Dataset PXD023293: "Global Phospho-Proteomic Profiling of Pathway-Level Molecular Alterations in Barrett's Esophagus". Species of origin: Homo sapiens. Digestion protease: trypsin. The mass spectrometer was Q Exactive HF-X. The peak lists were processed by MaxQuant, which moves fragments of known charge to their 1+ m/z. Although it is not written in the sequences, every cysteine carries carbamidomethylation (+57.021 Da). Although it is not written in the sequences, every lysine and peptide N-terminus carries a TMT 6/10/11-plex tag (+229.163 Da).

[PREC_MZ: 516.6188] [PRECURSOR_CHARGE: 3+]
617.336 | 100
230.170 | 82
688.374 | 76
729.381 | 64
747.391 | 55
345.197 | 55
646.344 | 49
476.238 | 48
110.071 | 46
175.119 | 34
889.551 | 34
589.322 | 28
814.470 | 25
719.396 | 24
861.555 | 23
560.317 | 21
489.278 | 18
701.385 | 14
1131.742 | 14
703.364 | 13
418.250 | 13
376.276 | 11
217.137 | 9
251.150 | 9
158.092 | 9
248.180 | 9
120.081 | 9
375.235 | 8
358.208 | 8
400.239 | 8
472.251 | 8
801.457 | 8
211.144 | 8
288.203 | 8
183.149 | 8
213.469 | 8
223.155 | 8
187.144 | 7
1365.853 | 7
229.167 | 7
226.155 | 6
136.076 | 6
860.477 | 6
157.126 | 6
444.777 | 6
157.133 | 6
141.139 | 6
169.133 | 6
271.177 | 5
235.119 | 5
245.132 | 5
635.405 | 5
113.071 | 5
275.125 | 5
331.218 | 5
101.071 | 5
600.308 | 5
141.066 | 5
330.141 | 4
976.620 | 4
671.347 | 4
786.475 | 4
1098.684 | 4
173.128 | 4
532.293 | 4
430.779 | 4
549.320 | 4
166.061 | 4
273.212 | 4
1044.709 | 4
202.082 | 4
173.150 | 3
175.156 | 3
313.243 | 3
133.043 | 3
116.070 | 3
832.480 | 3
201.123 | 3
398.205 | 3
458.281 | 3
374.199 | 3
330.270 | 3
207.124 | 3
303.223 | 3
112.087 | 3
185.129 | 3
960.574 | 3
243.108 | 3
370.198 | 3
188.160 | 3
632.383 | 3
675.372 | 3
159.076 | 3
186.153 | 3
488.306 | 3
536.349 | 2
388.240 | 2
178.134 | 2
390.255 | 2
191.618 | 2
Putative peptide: N[Deamidated]MLGTLAGANSLR
How sure: very strong
Alternative assignments: none in contention
Modifications: deamidation on N1
Calculated mass: 1546.8340 Da
Precursor mass error: +0.4 ppm
Backbone bonds with an ion: 12 of 12
From protein: Plakophilin-1 (PKP1, Q13835)
Protein positions: 729-741
Stretches of unproven order: none
What each peak is:
- y1, 175.12
- y2, 288.20
- y3, 375.24
- y4, 489.28
- y5, 560.32
- y6, 617.34
- y7, 688.37
- y8, 801.46
- b1, 345.20
- b2, 476.24
- b3, 589.32
- b4, 646.34
- b5, 747.39
- b6, 860.48
- y1-NH3, 158.09
- y2-NH3, 271.18
- y3-NH3, 358.21
- y4-NH3, 472.25
- y6-NH3, 600.31
- y7-NH3, 671.35
- b5-H2O, 729.38
- a5, 719.40
- a6, 832.48
- int GT-H2O, 141.07
- int LA-CO, 157.13
- int GT, 159.08
- int SL-CO, 173.13
- int LA, 185.13
- int SL, 201.12
- int NS, 202.08
- int ML-CO, 217.14
- int GAN, 243.11
- int ML, 245.13
- int GANS, 330.14
- immonium R-NH3, 112.09
- tag ion, 230.17